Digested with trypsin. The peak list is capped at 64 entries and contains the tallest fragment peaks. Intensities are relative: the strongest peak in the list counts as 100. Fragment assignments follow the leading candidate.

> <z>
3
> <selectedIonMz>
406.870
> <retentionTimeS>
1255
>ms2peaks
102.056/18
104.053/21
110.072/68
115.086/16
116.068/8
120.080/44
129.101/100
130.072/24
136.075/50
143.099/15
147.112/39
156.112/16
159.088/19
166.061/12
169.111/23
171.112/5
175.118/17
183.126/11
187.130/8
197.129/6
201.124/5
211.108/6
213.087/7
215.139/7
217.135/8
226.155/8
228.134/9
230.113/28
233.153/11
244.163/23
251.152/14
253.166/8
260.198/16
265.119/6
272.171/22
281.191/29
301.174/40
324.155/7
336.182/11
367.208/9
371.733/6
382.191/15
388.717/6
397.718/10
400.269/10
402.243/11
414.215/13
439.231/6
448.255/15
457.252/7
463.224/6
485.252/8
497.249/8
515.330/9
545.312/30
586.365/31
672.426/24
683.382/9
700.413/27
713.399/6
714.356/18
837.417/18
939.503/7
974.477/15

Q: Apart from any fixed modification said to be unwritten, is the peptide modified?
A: Nope.

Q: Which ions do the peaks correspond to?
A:
- y1, 147.112
- y2, 244.163
- y4, 448.255
- y5, 545.312
- y7, 837.417
- y8, 974.477
- b3, 382.191
- y1-H2O, 129.101
- y2-H2O, 226.155
- a2, 217.135
- IHY internal, 414.215
- Imm-E, 102.056
- Imm-M, 104.053
- Imm-H, 110.072
- Imm-F, 120.080
- Imm-Y, 136.075

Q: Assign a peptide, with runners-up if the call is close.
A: MIHYEPFGPK
Match confidence: 99%

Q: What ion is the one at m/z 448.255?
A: The ion y4 gives the peak at m/z 448.255; it corresponds to the last 4 residues (FGPK), charge 1+.

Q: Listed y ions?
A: y1, y2, y4, y5, y7 and y8.

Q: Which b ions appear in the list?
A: b3.

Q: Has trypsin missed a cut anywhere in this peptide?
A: Missed sites: 0.